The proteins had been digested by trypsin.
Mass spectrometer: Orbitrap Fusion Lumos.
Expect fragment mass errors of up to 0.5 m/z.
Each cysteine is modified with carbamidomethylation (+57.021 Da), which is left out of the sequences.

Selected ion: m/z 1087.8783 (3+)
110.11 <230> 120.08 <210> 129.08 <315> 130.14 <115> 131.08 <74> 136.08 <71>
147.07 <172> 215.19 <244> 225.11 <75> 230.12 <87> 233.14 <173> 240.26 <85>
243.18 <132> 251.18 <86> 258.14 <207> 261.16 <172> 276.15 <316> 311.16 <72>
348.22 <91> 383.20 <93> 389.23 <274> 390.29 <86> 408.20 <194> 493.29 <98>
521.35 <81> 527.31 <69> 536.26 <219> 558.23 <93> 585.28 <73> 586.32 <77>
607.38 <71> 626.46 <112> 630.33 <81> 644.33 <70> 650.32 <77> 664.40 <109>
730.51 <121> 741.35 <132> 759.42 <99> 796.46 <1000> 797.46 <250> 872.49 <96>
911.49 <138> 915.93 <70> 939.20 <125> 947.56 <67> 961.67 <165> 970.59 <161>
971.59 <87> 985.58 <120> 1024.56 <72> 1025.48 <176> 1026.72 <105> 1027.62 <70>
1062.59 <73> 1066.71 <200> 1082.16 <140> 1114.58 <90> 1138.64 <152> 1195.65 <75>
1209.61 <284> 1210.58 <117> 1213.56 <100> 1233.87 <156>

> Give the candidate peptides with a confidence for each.
ELGTKDDLLEVAM(+15.99)ELEHIALNDPYFIEK (99%)

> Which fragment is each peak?
110.11 = H immonium | 120.08 = F immonium | 129.08 = y1-H2O | 136.08 = Y immonium | 147.07 = y1 | 215.19 = a2 | 225.11 = b2-H2O | 243.18 = b2 | 258.14 = y2-H2O | 276.15 = y2 | 383.20 = b4-H2O | 389.23 = y3 | 390.29 = y3 isotope | 493.29 = b9++ | 536.26 = y4 | 607.38 = b11++ | 644.33 = b6 | 730.51 = y12++ | 741.35 = b7-H2O | 759.42 = b7 | 796.46 = y6 | 797.46 = y6 isotope | 872.49 = b8 | 911.49 = y7 | 915.93 = y15++ | 961.67 = b17-H2O++ | 970.59 = b17++ | 985.58 = b9 | 1025.48 = y8 | 1062.59 = b19++ | 1082.16 = parent-H2O+++ | 1114.58 = b10 | 1138.64 = y9 | 1209.61 = y10 | 1210.58 = y10 isotope | 1213.56 = b11 | 1233.87 = b22++

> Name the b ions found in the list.
b2, b6, b7, b8, b9, b10, b11, b17, b19 and b22.

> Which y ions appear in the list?
y1, y2, y3, y4, y6, y7, y8, y9, y10, y12 and y15.

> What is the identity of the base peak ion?
At m/z 796.46: y6, corresponding to the last 6 residues (PYFIEK), charge 1+.

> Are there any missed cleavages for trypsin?
The number of missed sites is 1: after K5.